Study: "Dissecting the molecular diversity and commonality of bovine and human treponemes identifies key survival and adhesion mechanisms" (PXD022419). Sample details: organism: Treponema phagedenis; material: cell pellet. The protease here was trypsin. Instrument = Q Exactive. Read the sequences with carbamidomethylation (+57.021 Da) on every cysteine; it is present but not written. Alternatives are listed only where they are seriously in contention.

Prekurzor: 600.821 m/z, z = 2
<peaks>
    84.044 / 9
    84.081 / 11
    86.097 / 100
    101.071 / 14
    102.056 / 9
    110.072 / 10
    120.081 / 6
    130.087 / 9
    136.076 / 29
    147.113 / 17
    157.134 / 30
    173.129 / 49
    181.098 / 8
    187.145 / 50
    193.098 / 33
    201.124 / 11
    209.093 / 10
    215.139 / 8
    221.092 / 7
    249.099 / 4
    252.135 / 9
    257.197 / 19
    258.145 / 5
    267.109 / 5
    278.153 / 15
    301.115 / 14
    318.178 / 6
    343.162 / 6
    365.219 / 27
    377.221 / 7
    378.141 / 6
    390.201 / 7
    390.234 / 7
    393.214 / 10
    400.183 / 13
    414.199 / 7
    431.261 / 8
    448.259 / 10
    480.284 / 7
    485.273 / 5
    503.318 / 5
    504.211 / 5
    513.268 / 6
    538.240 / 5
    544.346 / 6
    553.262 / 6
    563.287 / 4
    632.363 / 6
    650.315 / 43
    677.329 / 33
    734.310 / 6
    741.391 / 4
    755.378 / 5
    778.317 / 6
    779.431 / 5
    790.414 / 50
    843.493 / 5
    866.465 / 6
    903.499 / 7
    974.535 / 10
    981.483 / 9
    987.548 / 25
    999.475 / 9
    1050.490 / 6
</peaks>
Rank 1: EPAIINDAVMK
Confidence: firm
Formula: C52H89N13O17S
Calculated monoisotopic mass: 1199.6220 Da
Cleavages seen: 9 of 10
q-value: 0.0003
From protein: Acetate kinase (ackA, A0A0B7H073)
Position in protein: 101-111
Stretches of unproven order: E1-P2
Peak assignments:
y1+: 147.11
y2+: 278.15
y3+: 377.22
y4+: 448.26
y5+: 563.29
y6+: 677.33
y7+: 790.41
y8+: 903.50
y9+: 974.54
y1-NH3+: 130.09
b2-H2O+: 209.09
b4-H2O+: 393.21
a1+: 102.06
NDA internal: 301.12
IND internal: 343.16
NDAV internal: 400.18
INDA internal: 414.20
immonium E-H2O: 84.04
immonium K-NH3: 84.08
immonium L/I: 86.10
Apparently also in the isolation window: TIGSGEILLGNK (2+), giving b2+ 215.14, y3+ 318.18, y4+ 431.26, y5+ 544.35, y8+ 843.49, y10+ 987.55